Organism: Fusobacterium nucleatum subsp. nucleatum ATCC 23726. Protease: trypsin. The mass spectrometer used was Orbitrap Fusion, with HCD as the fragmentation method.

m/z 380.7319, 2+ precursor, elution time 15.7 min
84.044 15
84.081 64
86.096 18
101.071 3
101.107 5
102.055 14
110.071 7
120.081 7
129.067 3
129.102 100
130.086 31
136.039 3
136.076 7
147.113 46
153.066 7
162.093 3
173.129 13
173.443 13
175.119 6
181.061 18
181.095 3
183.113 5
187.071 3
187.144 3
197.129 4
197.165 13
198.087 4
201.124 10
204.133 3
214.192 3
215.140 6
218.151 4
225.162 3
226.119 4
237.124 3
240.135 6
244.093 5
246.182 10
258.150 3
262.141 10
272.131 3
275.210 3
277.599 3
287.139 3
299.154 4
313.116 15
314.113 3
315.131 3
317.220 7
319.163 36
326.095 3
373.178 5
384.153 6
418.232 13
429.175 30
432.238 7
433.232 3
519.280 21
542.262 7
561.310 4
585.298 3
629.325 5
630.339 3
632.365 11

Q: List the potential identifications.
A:
- KITVGDK (confidence 99%)

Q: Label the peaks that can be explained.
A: 84.081 immonium K-17 | 86.096 immonium L/I | 101.107 a1 | 129.102 y1-18 | 130.086 y1-17 | 147.113 y1 | 214.192 a2 | 225.162 b2-17 | 262.141 y2 | 319.163 y3 | 418.232 y4 | 519.280 y5 | 632.365 y6